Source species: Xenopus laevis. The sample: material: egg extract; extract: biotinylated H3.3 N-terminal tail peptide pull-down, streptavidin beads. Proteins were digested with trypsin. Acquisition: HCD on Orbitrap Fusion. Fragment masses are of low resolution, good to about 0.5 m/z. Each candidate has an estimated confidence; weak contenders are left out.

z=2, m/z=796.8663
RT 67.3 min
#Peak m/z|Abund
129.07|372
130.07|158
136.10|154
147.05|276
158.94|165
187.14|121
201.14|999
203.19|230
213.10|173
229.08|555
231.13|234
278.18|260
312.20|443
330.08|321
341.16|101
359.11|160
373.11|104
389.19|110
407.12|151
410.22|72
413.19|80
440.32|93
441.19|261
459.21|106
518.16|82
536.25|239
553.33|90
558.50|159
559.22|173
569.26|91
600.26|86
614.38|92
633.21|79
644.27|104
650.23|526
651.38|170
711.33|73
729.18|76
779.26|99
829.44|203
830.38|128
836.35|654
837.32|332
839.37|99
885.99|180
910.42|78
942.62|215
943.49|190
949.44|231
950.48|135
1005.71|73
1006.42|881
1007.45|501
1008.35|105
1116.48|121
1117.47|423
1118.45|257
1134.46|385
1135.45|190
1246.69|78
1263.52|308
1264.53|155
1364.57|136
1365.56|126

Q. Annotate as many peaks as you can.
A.
129.07,y1-H2O
147.05,y1
158.94,imm(W)
201.14,a2
229.08,b2
278.18,y2
312.20,b3-H2O
330.08,b3
389.19,y3-H2O
407.12,y3
441.19,b4-H2O
459.21,b4
518.16,y4-H2O
536.25,y4
559.22,a5
569.26,b5-H2O
633.21,y5-NH3
644.27,b6
650.23,y5
651.38,y5 M+1
836.35,y6
837.32,y6 M+1
949.44,y7
950.48,y7 M+1
1006.42,y8
1007.45,y8 M+1
1116.48,y9-H2O
1117.47,y9-NH3
1118.45,y9-NH3 M+1
1134.46,y9
1135.45,y9 M+1
1246.69,y10-NH3
1263.52,y10
1264.53,y10 M+1
1364.57,y11
1365.56,y11 M+1

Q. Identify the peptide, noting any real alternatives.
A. DLTEQGLWNEEMK
Certainty: 99%
Other contenders: none in contention